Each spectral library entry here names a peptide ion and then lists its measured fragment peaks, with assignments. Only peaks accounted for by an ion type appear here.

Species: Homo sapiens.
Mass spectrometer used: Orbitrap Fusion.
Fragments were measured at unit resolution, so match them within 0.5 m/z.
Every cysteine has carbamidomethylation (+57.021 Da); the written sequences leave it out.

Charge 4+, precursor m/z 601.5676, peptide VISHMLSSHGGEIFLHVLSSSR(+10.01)
185.14	932	y1
213.15	179	b2
398.34	410	y7(2+)
446.17	401	y4
525.31	123	b10(2+)
541.31	119	y5-18
559.30	999	y5
560.35	185	y5 M+1
618.49	454	b12(2+)
656.64	141	y18(3+)
658.35	718	y6
659.39	233	y6 M+1
674.94	296	b13(2+)
706.49	177	y13(2+)
748.44	224	b14(2+)
775.25	219	y14(2+)
795.44	437	y7
796.45	240	y7 M+1
862.41	368	y16(2+)
908.47	178	y8
974.47	169	b9-18
984.16	186	y18(2+)
1055.58	200	y9
Assignment confidence: firm

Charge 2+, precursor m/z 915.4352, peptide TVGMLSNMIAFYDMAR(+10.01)
173.13	470	a2
185.10	175	y1
201.17	273	b2
240.18	54	b3-18
256.19	71	y2
258.15	613	b3
361.17	89	a4
371.25	96	b4-18
387.22	347	y3
389.18	144	b4
484.25	101	b5-18 or y4-18
502.29	181	y4 or b5
665.34	176	y5
666.38	70	y5 M+1
686.32	53	b7-17
812.41	309	y6
813.43	86	y6 M+1
883.47	810	y7
884.46	245	y7 M+1
996.50	577	y8
997.51	255	y8 M+1
1127.55	333	y9
1128.51	150	y9 M+1
1241.56	439	y10
1242.58	227	y10 M+1
1328.62	999	y11
1329.59	579	y11 M+1
1441.68	417	y12
1442.68	298	y12 M+1
1572.62	47	y13
1629.70	253	y14
1630.71	205	y14 M+1
Assignment confidence: firm

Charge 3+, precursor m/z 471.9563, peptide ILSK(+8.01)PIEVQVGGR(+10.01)
167.07	259	y1-18
185.11	897	y1
199.12	745	a2
224.13	492	y2-18
227.12	202	b2
281.12	166	y3-18
299.14	655	y3
398.25	810	y4
399.18	151	y4 M+1
483.01	153	y9(2+)
508.27	234	y5-18
509.25	347	y5-17 or b9(2+)
526.28	525	y5
527.31	157	y5 M+1
625.33	361	y6
754.39	480	y7
867.42	182	y8
947.54	166	y9-17
964.54	999	y9
965.53	507	y9 M+1
Assignment confidence: firm

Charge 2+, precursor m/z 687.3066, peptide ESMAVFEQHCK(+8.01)
155.08	190	y1
189.12	146	a2
199.11	303	b2-18
217.08	281	b2
315.20	312	y2
330.12	681	b3-18
348.17	250	b3
401.18	283	b4-18
402.13	104	b4-18 M+1
419.26	221	b4
452.24	464	y3
562.31	120	y4-18
563.31	140	y4-17
580.27	172	y4
678.62	119	parent-18(2+)
709.37	290	y5
710.40	100	y5 M+1
839.39	97	y6-17
856.39	999	y6
857.38	389	y6 M+1
955.47	505	y7
956.48	211	y7 M+1
1026.49	385	y8
1027.55	190	y8 M+1
1157.55	121	y9
Assignment confidence: firm

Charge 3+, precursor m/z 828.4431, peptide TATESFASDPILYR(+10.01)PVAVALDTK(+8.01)
173.05	260	b2
238.10	108	y2-18
256.14	570	y2
274.10	103	b3
371.13	190	y3
385.13	82	b4-18
403.20	48	b4
472.23	65	b5-18
484.26	102	y4
555.25	91	y5
556.35	44	y5 M+1
682.58	56	y12(2+)
778.68	77	y14-18(2+)
787.60	999	y14(2+)
845.16	78	y15(2+)
888.36	140	y16(2+)
924.21	430	y17(2+)
997.72	211	y18(2+)
1041.21	417	y19(2+)
1105.79	95	y20(2+) or b21-18(2+)
1156.29	82	y21(2+) or b22-18(2+)
1250.65	66	y11
1363.75	75	y12
1364.66	61	y12 M+1
1573.84	86	y14
1574.87	78	y14 M+1
Assignment confidence: firm